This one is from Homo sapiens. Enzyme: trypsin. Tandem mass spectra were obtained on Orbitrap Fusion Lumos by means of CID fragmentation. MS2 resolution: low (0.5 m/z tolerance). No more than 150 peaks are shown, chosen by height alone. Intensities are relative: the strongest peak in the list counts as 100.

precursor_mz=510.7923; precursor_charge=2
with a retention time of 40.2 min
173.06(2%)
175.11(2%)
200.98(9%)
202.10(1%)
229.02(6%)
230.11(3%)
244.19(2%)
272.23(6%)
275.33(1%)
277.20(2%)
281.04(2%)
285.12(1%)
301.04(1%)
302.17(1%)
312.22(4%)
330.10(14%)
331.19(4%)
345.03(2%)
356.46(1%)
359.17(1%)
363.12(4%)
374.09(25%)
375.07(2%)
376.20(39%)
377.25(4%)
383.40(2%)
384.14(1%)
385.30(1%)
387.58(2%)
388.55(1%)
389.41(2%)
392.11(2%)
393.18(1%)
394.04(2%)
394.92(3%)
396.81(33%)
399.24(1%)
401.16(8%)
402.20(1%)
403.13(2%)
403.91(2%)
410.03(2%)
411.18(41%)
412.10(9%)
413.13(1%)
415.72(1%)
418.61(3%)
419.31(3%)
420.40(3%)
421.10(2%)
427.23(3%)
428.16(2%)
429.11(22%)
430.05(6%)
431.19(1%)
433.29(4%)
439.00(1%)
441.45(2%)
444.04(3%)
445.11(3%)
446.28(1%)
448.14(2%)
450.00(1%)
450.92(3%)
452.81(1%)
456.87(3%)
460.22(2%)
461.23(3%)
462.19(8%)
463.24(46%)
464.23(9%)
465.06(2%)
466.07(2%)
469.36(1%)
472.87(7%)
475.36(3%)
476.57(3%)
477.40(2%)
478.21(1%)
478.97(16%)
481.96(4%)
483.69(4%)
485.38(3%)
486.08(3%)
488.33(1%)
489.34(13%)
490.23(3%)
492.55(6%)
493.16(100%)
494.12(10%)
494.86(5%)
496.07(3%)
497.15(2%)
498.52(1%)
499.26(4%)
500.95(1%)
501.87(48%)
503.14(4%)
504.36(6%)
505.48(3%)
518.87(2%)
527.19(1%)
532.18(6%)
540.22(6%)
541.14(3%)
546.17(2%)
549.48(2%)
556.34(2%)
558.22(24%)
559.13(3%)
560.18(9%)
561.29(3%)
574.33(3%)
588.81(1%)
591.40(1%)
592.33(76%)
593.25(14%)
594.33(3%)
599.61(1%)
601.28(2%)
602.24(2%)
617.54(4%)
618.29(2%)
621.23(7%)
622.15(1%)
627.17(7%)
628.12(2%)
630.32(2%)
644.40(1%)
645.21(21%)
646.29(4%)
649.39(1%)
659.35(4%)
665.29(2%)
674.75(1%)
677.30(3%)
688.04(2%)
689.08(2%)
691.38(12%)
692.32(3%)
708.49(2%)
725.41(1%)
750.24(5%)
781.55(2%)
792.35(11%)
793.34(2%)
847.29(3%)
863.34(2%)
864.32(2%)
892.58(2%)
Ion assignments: 592.33 = y3 | 501.87 = parent-H2O^2 | 463.24 = y2 | 411.18 = b4-H2O | 376.20 = y1 | 396.81 = y5^2 | 558.22 = b5 | 429.11 = b4 | 645.21 = b6 | 330.10 = b3 | 593.25 = y3 isotope | 691.38 = y4 | 792.35 = y5 | 464.23 = y2 isotope | 412.10 = b4-H2O isotope | 200.98 = a2 | 401.16 = a4 | 540.22 = b5-H2O | 229.02 = b2 | 430.05 = b4 isotope | 377.25 = y1 isotope | 646.29 = b6 isotope | 559.13 = b5 isotope | 692.32 = y4 isotope | 793.34 = y5 isotope
Possible sequences:
#1 DITVESK(+229.16) | very high, 98%
Theoretical neutral mass: 1019.5702 Da; Precursor mass error: -0.1 ppm; Intensity explained: 50%; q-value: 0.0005; Protein: Translin-associated protein X (TSNAX, Q99598); Neutral mass: 1019.570 Da; Residues whose order the peaks leave open: D1-I2